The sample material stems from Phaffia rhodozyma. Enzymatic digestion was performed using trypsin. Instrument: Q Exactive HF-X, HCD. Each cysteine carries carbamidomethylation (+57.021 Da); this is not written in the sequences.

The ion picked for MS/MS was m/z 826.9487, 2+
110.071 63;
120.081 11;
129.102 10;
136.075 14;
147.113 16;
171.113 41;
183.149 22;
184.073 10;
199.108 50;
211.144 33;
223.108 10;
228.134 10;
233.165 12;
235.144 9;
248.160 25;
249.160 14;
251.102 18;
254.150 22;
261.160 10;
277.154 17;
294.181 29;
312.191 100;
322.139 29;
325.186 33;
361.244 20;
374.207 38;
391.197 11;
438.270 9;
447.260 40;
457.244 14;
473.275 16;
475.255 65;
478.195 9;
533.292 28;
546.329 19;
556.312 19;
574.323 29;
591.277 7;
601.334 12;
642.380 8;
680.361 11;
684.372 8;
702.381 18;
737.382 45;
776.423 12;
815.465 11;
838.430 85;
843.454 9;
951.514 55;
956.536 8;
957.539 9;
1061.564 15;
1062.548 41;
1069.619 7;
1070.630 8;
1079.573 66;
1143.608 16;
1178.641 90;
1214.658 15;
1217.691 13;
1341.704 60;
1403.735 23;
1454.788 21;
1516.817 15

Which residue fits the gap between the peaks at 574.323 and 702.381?
The gap equals 128.058 and corresponds to glutamine (Q), which has a residue mass of 128.059.

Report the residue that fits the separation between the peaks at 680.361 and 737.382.
Gap 57.021: glycine (G), residue mass 57.021.

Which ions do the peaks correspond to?
y1 at 147.113, y2 at 248.160, y3 at 361.244, y5 at 533.292, y6 at 680.361, y7 at 737.382, y8 at 838.430, y9 at 951.514, y10 at 1079.573, y11 at 1178.641, y12 at 1341.704, y13 at 1454.788, y14++ at 776.423, b2 at 199.108, b3 at 312.191, b4 at 475.255, b5 at 574.323, b6 at 702.381, b7 at 815.465, y1-H2O at 129.102, y10-H2O at 1061.564, y10-NH3 at 1062.548, b3-H2O at 294.181, b4-H2O at 457.244, b5-H2O at 556.312, b6-H2O at 684.372, a2 at 171.113, a4 at 447.260, a5 at 546.329, PL-CO internal at 183.149, PL internal at 211.144, VQ internal at 228.134, LY-CO internal at 249.160, LY internal at 277.154, PLY internal at 374.207, YVQ internal at 391.197, PLYV internal at 473.275, PLYVQ internal at 601.334, F immonium at 120.081, Y immonium at 136.075

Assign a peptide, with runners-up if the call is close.
TPLYVQITGFGDLTK, probability 0.99

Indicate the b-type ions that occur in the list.
b2, b3, b4, b5, b6 and b7.

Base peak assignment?
Assignment for m/z 312.191: b3, i.e. the first 3 residues (TPL), charge 1+.